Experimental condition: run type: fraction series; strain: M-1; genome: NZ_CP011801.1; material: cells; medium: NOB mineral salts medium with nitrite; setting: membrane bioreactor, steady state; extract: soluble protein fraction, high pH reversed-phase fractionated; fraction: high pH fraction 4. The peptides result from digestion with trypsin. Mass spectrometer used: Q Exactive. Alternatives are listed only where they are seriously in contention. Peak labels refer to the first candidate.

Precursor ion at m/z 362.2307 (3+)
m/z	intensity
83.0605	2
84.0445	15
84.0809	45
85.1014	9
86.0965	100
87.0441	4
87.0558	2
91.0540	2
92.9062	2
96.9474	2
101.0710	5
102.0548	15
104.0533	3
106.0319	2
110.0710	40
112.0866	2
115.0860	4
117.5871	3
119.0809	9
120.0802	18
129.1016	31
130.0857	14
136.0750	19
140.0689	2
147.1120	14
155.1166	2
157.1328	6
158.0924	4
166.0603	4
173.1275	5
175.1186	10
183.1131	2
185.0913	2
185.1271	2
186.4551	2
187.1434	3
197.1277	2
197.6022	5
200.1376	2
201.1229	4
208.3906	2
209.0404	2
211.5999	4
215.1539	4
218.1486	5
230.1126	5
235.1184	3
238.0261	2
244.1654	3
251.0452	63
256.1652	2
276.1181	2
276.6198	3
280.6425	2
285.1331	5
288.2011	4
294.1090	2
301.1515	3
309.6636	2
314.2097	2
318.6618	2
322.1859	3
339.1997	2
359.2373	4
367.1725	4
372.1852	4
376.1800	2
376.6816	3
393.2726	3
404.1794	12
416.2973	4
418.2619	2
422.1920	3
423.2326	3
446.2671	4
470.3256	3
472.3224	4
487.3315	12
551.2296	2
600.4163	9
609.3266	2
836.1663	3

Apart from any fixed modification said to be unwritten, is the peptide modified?
No modification to report.

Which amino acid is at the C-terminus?
That is lysine (K).

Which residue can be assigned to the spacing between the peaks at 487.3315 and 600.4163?
The match is leucine or isoleucine (L/I): gap 113.0848, residue mass 113.0841.

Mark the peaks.
147.1120 [y1+ +K]; 416.2973 [y3+ +IR]; 487.3315 [y4+ +A]; 600.4163 [y5+ +L]; 230.1126 [b2+ +TQ]; 301.1515 [b3+ +A]; 372.1852 [b4+ +A]; 129.1016 [y1-H2O+]; 130.0857 [y1-NH3+]; 200.1376 [y3-NH3++]; 256.1652 [internal AAI]; 84.0445 [imm(Q-NH3)]; 84.0809 [imm(K-NH3)]; 86.0965 [imm(L/I)]; 101.0710 [imm(Q)]; 112.0866 [imm(R-NH3)]

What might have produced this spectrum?
1. TQAAILAIRK: 99%